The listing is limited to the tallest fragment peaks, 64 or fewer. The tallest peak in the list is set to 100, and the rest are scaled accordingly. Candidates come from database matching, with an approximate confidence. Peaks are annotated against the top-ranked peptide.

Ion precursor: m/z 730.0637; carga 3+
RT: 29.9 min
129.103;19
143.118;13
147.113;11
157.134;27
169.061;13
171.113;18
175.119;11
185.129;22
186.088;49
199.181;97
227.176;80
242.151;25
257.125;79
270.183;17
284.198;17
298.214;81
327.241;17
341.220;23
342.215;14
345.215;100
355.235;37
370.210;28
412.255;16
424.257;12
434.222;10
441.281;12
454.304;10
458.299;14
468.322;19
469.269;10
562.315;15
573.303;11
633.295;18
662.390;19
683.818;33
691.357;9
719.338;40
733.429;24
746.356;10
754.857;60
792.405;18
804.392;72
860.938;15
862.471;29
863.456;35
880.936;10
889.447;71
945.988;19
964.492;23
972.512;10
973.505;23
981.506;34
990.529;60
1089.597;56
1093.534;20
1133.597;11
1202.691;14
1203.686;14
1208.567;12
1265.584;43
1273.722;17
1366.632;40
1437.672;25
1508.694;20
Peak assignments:
175.12: y1+
434.22: y3+
562.32: y4+
691.36: y5+
792.41: y6+
964.49: y8+
1093.53: y9+
1208.57: y10+
1265.58: y11+
633.30: y11++
1366.63: y12+
683.82: y12++
1437.67: y13+
719.34: y13++
1508.69: y14+
754.86: y14++
804.39: y15++
860.94: y16++
889.45: y17++
945.99: y18++
981.51: y19++
227.18: b2+
298.21: b3+
468.32: b5+
880.94: y17-NH3++
199.18: a2+
143.12: internal IG-CO
157.13: internal IA-CO
171.11: internal IG
185.13: internal IA
242.15: internal AIG
270.18: internal GIV
284.20: internal IGI
341.22: internal GIVA
355.24: internal IAIG
Peptide: LIAIGIVAATGDETATEKQMR [0.99]
Calculated mass: 2187.1569 Da | Matched intensity: 60% | Bond coverage: 17 of 20 | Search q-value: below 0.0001 | Taxon: Methanococcus maripaludis | Order taken from the database: T14-A15, Q19-M20

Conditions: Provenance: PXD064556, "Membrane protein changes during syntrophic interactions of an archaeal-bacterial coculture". Species in the dataset: Nitratidesulfovibrio vulgaris str. Hildenborough and Methanococcus maripaludis S2. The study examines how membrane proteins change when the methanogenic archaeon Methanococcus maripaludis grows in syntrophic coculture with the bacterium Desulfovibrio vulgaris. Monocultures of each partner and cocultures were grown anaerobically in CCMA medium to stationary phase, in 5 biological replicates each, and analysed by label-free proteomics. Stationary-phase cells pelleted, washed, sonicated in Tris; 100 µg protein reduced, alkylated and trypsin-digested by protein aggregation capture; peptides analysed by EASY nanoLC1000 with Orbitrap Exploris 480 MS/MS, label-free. The proteins had been digested by trypsin. Mass spectrometer Orbitrap Exploris 480, fragmentation HCD.